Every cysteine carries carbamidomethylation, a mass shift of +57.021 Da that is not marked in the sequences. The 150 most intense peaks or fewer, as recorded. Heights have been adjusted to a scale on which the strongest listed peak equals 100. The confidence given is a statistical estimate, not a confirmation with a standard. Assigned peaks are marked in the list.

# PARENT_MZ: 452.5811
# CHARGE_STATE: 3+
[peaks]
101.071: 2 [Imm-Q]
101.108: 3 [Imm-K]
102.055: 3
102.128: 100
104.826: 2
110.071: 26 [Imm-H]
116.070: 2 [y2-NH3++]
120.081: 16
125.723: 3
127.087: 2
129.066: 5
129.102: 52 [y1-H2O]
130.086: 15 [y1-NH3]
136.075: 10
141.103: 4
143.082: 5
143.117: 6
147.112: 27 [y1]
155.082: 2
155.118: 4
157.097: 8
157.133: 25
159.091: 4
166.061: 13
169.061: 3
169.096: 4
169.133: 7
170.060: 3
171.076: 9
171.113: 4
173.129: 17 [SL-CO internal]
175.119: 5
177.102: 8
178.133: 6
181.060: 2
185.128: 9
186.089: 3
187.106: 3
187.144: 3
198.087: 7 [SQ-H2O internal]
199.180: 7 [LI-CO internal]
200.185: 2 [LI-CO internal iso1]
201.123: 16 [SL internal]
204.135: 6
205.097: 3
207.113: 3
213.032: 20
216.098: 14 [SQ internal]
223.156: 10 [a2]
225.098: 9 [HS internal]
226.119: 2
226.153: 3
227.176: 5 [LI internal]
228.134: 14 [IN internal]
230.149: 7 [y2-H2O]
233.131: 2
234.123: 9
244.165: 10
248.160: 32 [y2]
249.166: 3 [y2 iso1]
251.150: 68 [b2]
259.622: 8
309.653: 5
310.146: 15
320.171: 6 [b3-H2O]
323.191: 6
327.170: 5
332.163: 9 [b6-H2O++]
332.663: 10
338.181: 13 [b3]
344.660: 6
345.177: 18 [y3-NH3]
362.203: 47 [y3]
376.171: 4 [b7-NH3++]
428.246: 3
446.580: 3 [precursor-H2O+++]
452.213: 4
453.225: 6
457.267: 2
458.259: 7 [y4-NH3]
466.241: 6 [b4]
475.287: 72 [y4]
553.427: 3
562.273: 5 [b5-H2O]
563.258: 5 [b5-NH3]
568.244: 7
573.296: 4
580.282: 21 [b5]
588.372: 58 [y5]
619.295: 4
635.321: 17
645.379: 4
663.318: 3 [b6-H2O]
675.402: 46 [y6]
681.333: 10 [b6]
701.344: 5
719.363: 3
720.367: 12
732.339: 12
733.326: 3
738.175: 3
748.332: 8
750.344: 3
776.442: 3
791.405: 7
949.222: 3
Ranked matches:
1. LHSQNTSLINTK, possible, 50%
2. LHSQNTSLLNTK, possible, 50%
The I/L forms fit the peaks equally well.

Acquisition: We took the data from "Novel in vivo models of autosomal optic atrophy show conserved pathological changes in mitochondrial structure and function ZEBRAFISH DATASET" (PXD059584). The sample was taken from Danio rerio. Conditions of this sample: material: larval heads. The sample was digested using trypsin. These spectra were measured on Q Exactive. Peaks come from MaxQuant's processed lists, in which most multiply charged fragments are given as 1+.